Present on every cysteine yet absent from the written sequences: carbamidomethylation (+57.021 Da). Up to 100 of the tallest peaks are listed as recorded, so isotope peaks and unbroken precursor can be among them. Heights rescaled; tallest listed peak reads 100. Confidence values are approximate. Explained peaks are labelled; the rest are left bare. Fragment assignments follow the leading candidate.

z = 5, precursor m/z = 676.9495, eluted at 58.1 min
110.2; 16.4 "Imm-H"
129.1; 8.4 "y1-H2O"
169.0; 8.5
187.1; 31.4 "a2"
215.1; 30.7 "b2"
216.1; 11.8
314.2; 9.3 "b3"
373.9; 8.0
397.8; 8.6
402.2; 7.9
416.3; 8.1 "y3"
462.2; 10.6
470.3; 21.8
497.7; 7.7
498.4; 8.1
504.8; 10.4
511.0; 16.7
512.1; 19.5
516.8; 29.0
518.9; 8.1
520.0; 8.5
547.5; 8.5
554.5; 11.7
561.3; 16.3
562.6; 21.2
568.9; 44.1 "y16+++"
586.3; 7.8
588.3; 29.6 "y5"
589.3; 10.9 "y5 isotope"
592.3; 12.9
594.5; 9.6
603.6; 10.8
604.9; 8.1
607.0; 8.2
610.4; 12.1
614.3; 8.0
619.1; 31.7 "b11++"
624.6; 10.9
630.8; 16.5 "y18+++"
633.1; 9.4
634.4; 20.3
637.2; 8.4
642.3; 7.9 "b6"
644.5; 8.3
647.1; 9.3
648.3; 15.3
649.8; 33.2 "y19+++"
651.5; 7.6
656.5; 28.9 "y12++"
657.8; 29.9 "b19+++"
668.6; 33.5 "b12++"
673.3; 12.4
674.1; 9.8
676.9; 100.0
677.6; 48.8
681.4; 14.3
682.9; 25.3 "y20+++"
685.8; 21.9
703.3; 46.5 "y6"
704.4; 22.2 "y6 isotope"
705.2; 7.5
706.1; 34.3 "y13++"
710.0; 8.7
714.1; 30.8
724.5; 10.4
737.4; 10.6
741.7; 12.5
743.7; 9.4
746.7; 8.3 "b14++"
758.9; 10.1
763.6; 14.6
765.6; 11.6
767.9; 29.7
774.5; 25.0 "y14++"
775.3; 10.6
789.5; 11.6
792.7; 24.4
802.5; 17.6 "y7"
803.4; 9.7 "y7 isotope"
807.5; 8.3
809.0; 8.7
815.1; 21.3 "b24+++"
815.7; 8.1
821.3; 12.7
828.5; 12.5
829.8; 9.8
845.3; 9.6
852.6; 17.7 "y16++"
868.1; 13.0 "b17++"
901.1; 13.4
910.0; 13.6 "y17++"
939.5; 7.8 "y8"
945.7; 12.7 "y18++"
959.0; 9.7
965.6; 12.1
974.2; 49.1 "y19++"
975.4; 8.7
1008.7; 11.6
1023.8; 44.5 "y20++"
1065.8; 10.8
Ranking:
1) VDVSQIKEHAEVVGADGVHVGTVDHVDGDRIK [near certain, 99%]
Precursor mass error: -0.3 ppm
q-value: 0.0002

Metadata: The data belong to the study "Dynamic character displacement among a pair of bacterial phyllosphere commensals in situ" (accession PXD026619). Species in the dataset: Rhizobium sp. Leaf68 and Sphingomonas sp. Leaf257. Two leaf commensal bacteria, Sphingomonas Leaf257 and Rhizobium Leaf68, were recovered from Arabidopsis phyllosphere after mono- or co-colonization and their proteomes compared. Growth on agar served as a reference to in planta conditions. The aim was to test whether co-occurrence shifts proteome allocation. Digest: trypsin. For these measurements the instrument was Orbitrap Fusion and fragmentation was done by HCD. The fragment scans are low resolution (about ±0.5 m/z).